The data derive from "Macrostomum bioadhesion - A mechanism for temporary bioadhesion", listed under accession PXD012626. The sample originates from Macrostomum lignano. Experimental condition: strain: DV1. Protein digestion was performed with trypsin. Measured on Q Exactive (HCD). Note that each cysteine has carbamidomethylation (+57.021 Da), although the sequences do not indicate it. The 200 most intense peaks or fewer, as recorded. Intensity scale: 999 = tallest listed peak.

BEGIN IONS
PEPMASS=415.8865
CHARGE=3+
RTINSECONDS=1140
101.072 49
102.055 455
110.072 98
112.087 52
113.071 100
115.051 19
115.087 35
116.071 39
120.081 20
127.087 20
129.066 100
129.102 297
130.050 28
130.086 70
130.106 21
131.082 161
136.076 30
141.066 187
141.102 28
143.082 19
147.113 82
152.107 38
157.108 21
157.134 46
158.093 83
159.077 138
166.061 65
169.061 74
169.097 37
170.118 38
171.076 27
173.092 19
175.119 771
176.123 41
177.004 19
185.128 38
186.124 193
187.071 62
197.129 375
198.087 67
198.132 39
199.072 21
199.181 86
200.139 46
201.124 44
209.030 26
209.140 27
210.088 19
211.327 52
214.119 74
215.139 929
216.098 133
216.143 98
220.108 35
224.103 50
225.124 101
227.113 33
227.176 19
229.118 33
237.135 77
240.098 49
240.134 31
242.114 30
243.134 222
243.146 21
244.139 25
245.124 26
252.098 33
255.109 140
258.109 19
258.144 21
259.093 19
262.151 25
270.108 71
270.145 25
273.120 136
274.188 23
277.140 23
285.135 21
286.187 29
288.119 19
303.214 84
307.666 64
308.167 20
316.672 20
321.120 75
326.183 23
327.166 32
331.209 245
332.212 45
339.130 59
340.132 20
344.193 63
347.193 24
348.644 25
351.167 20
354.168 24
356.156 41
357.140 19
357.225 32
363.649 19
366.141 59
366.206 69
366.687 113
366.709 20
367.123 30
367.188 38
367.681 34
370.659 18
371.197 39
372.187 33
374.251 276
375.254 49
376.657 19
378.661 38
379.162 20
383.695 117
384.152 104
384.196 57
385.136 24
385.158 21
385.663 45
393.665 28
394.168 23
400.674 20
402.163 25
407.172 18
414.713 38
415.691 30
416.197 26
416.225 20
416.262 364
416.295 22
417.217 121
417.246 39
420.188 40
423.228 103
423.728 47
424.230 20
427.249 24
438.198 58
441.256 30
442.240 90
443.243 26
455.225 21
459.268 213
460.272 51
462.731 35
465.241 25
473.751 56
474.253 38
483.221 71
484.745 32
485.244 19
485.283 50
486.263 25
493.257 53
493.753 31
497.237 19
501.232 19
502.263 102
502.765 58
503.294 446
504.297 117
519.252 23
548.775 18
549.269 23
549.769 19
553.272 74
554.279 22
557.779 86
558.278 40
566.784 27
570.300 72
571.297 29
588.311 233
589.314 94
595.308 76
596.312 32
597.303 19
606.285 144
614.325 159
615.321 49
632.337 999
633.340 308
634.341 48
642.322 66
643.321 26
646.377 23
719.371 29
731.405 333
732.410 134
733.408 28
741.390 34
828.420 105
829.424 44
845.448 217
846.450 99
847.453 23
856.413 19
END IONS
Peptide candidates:
* LEGTNVEEAKR - very high, 99%
Elemental formula: C51H88N16O20
Calculated monoisotopic mass: 1244.6361 Da
Precursor error: +1.3 ppm
Matched intensity: 56%
Backbone bonds with an ion: 10 of 10
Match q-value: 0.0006
Observed mass: 1244.638 Da
Residues the ladder does not order: none
Ion assignments:
y5: 632.337
a2: 215.139
y1: 175.119
E immonium: 102.055
y4: 503.294
y6: 731.405
y5 isotope: 633.340
y3: 374.251
b2: 243.134
y7: 845.448
internal NV-CO: 186.124
internal GT-H2O: 141.066
internal GT-CO: 131.082
internal GTN-H2O: 255.109
internal GT: 159.077
internal GTN: 273.120
y6 isotope: 732.410
internal TN: 216.098
y4 isotope: 504.297
y7-NH3: 828.420
y7 2+: 423.228
y9 2+: 502.263
b2-H2O: 225.124
y7 isotope: 846.450
a2 isotope: 216.143
y10-H2O 2+: 557.779
y2: 303.214
y1-NH3: 158.093
internal NV: 214.119
internal EG-H2O: 169.061
internal EGT-H2O: 270.108
y6 2+: 366.206
internal TN-H2O: 198.087
y5-H2O 2+: 307.666
internal EG: 187.071
y9 2+ isotope: 502.765
y8 2+: 473.751
y9-H2O 2+: 493.257
R-NH3 immonium: 112.087
y4-H2O: 485.283
y3 isotope: 375.254
y5 2nd isotope: 634.341
y7 2+ isotope: 423.728
internal AK: 200.139
internal VE-CO: 201.124
y7-NH3 isotope: 829.424
y1 isotope: 176.123
y10-H2O 2+ isotope: 558.278
y8 2+ isotope: 474.253
internal GTNV: 372.187
internal VE: 229.118
y3-NH3: 357.225
y2-NH3: 286.187
y6 2nd isotope: 733.408
y10 2+: 566.784
internal EGTN: 402.163
y8-NH3 2+: 465.241
y4-NH3: 486.263
b2 isotope: 244.139
y7 2nd isotope: 847.453
y1-H2O: 157.108
y4-H2O 2+: 243.146
y6 2+ isotope: 366.709
y5-H2O 2+ isotope: 308.167
y5 2+: 316.672
y7 2+ 2nd isotope: 424.230
internal EE: 259.093
b5-H2O: 497.237
internal EGT: 288.119